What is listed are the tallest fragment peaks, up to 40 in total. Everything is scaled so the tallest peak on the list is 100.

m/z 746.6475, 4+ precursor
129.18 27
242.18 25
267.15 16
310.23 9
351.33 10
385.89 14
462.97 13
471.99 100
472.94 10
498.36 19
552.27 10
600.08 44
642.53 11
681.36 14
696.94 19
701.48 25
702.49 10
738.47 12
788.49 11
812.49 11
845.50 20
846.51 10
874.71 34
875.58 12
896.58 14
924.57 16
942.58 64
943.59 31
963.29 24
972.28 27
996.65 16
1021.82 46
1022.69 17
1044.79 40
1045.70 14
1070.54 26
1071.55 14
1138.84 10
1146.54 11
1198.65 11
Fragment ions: 701.48 -> y7 | 351.33 -> y7(2+) | 788.49 -> y8 | 845.50 -> y9 | 942.58 -> y10 | 471.99 -> y10(2+) | 874.71 -> y18(2+) | 1044.79 -> y22(2+) | 1138.84 -> y24(2+) | 242.18 -> b2 | 498.36 -> b4 | 896.58 -> b8 | 552.27 -> b16(3+) | 972.28 -> b19(2+) | 1021.82 -> b20(2+) | 1070.54 -> b21(2+) | 129.18 -> y1-H2O | 1198.65 -> y13-NH3 | 696.94 -> y22(3+) or b14-H2O(2+) | 702.49 -> y7 iso1 | 846.51 -> y9 iso1 | 943.59 -> y10 iso1
Likeliest peptide: LQKQPLTSPGSVSSSRDSSVPGSPSSIVAK 90%
Matched intensity: 68% | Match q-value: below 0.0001 | Species: Mus musculus | Residues whose order the peaks leave open: L1-Q2, K3-Q4, P5-L6, T7-S8, P9-V12, S13-R16, D17-S19, P24-K30

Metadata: The sample material stems from Mus musculus. Proteins were cut into peptides with trypsin. How were the spectra acquired? On Orbitrap Fusion, using HCD. Fragment masses are of low resolution, good to about 0.5 m/z.